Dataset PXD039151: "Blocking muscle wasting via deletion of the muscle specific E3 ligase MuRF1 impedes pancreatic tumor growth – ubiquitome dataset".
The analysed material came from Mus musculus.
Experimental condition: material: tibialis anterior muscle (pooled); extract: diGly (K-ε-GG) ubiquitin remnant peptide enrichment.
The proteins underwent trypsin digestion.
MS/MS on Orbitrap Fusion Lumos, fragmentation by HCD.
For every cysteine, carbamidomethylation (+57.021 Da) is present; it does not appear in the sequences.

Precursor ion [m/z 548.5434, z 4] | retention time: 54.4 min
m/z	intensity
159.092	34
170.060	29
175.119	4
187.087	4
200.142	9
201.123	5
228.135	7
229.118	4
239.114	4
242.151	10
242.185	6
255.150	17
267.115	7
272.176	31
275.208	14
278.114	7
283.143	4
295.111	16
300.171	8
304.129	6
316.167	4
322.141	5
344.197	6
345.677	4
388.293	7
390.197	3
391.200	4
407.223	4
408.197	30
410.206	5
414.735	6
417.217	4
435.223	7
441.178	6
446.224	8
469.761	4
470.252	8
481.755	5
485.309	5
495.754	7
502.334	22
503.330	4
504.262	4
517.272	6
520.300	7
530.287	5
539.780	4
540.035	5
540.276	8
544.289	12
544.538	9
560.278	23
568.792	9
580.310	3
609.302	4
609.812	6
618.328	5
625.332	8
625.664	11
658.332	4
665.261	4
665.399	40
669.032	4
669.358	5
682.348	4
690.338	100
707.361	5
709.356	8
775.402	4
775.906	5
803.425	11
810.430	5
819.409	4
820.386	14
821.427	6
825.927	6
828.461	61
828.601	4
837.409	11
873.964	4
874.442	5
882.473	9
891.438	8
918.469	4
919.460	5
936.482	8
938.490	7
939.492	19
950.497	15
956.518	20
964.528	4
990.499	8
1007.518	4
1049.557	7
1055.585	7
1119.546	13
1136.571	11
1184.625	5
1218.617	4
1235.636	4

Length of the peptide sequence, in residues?
Length: 17 residues.

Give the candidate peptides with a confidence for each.
WLQLTHEVEVQYYNIKK
Certainty: secure

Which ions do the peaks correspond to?
159.092 -> imm. W; 201.123 -> EV-CO internal; 228.135 -> VQ internal; 229.118 -> EV internal; 239.114 -> TH internal; 242.151 -> LQ internal; 242.185 -> IK internal; 272.176 -> a2; 275.208 -> y2; 278.114 -> YN internal; 300.171 -> b2; 388.293 -> y3; 391.200 -> VQY internal; 414.735 -> y6++; 441.178 -> YYN internal; 446.224 -> b7-NH3++; 470.252 -> y7-NH3++; 485.309 -> y4-NH3; 495.754 -> b8-NH3++; 502.334 -> y4; 504.262 -> b8++; 517.272 -> y12+++; 544.289 -> parent-NH3++++; 544.538 -> parent-NH3++++ 13C; 560.278 -> b9-NH3++; 568.792 -> b9++; 609.812 -> b10-NH3++; 618.328 -> b10++; 625.332 -> b5-NH3; 665.399 -> y5; 669.032 -> y16+++; 682.348 -> b11++; 775.402 -> y12++; 775.906 -> y12++ 13C; 825.927 -> y13++; 828.461 -> y6; 873.964 -> y14-NH3++; 882.473 -> y14++; 891.438 -> b7-NH3; 939.492 -> y7-NH3; 956.518 -> y7; 990.499 -> b8-NH3; 1007.518 -> b8; 1055.585 -> y8; 1119.546 -> b9-NH3; 1136.571 -> b9; 1184.625 -> y9; 1218.617 -> b10-NH3; 1235.636 -> b10

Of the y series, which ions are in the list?
y2, y3, y4, y5, y6, y7, y8, y9, y12, y13, y14 and y16.